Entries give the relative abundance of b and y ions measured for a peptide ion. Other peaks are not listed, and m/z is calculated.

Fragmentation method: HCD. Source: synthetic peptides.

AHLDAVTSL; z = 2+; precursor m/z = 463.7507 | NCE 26
110.071|2 "imm(H)"
132.102|46 "y1"
209.103|19 "b2"
219.134|100 "y2"
304.164|3 "b6++"
320.182|15 "y3"
322.187|13 "b3"
354.687|5 "b7++"
437.214|14 "b4"
508.251|55 "b5"
607.320|91 "b6"
708.367|40 "b7"
795.400|20 "b8"

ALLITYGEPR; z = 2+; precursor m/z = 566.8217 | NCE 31
175.119|1 "y1"
185.128|40 "b2"
272.172|25 "y2"
298.213|41 "b3"
361.677|1 "y6++"
401.214|2 "y3"
411.297|3 "b4"
458.236|19 "y4"
512.344|2 "b5"
621.299|29 "y5"
722.347|100 "y6"
835.431|50 "y7"
948.515|24 "y8"

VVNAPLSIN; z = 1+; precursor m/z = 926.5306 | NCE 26
199.144|4 "b2"
313.187|26 "b3"
333.177|4 "y3"
384.224|31 "b4"
481.277|9 "b5"
543.314|100 "y5"
594.361|13 "b6"
614.351|13 "y6"
681.393|13 "b7"
728.394|3 "y7"
794.477|16 "b8"